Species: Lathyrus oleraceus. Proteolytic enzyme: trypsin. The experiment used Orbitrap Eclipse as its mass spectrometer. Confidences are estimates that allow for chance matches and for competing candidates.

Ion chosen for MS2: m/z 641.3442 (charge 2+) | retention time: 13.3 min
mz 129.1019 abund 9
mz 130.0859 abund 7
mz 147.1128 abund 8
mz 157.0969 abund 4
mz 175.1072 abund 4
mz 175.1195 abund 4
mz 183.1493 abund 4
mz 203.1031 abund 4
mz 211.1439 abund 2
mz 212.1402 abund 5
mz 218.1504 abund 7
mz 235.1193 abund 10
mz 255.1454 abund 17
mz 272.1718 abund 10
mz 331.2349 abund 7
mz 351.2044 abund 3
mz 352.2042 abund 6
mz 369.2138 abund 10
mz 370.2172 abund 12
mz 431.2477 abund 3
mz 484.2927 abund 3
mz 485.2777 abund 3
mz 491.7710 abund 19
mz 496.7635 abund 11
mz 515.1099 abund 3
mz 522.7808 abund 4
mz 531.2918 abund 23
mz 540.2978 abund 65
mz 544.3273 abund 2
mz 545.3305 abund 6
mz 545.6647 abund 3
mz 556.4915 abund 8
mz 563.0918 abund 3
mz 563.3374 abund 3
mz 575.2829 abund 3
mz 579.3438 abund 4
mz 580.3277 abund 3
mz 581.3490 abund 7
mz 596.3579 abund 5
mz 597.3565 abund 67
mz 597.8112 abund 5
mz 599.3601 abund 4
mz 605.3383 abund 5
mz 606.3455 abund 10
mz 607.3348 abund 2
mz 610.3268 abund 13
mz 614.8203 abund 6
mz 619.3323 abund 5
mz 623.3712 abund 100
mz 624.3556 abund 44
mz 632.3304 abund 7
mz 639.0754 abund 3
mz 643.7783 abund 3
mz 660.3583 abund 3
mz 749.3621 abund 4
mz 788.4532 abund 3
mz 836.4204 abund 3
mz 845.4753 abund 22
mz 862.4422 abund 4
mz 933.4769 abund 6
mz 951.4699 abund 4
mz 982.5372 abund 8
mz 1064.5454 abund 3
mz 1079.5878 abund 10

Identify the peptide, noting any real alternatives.
TTPHGKDVDLAK
Posterior probability: 0.99

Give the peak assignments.
129.1019 is y1-H2O, 130.0859 is y1-NH3, 147.1128 is y1, 175.1072 is a2, 203.1031 is b2, 218.1504 is y2, 331.2349 is y3, 491.7710 is y9++, 531.2918 is y10-H2O++, 540.2978 is y10++, 545.3305 is y5, 660.3583 is y6, 788.4532 is y7, 845.4753 is y8, 982.5372 is y9, 1064.5454 is b10, 1079.5878 is y10

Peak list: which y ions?
y1, y2, y3, y5, y6, y7, y8, y9 and y10.